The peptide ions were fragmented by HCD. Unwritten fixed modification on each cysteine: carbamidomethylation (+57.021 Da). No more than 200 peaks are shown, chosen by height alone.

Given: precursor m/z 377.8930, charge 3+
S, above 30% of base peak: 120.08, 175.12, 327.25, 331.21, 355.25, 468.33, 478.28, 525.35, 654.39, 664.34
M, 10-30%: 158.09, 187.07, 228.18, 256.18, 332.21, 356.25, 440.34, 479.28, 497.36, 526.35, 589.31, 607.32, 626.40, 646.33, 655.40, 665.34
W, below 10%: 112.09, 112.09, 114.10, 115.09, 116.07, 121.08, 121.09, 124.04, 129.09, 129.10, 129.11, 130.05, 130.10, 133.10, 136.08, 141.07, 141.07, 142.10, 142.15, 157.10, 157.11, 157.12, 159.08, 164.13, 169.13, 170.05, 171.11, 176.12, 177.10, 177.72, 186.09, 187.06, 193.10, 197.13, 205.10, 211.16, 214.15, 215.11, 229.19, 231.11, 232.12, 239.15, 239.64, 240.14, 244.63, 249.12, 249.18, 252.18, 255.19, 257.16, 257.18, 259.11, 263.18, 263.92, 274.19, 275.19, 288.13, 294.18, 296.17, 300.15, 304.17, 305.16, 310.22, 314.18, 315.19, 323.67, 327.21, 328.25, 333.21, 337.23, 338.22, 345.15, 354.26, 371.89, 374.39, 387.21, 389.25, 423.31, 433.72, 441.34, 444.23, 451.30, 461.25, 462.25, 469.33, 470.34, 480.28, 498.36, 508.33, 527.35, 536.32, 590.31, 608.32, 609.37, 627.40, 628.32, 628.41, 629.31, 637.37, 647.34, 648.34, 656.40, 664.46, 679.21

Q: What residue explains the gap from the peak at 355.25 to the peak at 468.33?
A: The step is 113.08; leucine or isoleucine (L/I) has residue mass 113.08 and matches it.

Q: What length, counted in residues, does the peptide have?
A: The peptide has 10 residues.

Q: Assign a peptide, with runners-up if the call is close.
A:
#1 RVVLGEFGVR (99%)

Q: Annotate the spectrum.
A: imm R-NH3 (112.09), imm F (120.08), imm F M+1 (121.08), int GV-CO (129.10), int GV (157.10), y1-H2O (157.11), y1-NH3 (158.09), int GE-CO (159.08), int LG (171.11), y1 (175.12), y1 M+1 (176.12), int FG-CO (177.10), int GE (187.07), int FG (205.10), a2 (228.18), a2 M+1 (229.19), b2-NH3 (239.15), y4^2+ (239.64), y4^2+ M+1 (240.14), b2 (256.18), y2-NH3 (257.16), b5^2+ (263.18), y2 (274.19), y2 M+1 (275.19), int LGE (300.15), y5^2+ (304.17), y3-NH3 (314.18), y3-NH3 M+1 (315.19), y6-H2O^2+ (323.67), a3 (327.25), a3 M+1 (328.25), y3 (331.21), y3 M+1 (332.21), y3 M+2 (333.21), b3-H2O (337.23), b3-NH3 (338.22), b3 (355.25), b3 M+1 (356.25), parent-H2O^3+ (371.89), a4 (440.34), a4 M+1 (441.34), b4-NH3 (451.30), y4-NH3 (461.25), y4-NH3 M+1 (462.25), b4 (468.33), b4 M+1 (469.33), b4 M+2 (470.34), y4 (478.28), y4 M+1 (479.28), a5 (497.36), a5 M+1 (498.36), b5-NH3 (508.33), b5 (525.35), b5 M+1 (526.35), y5-H2O (589.31), y5-H2O M+1 (590.31), y5 (607.32), y5 M+1 (608.32), a6 (626.40), a6 M+1 (627.40), a6 M+2 (628.41), b6-NH3 (637.37), y6-H2O (646.33), y6-H2O M+1 (647.34), y6-H2O M+2 (648.34), b6 (654.39), b6 M+1 (655.40), b6 M+2 (656.40), y6 (664.34), y6 M+1 (665.34)

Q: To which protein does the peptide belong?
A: DNA-directed RNA polymerases I and III subunit RPAC1 (POLR1C, O15160), residues 13 to 22.

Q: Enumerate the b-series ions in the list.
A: b2, b3, b4, b5 and b6.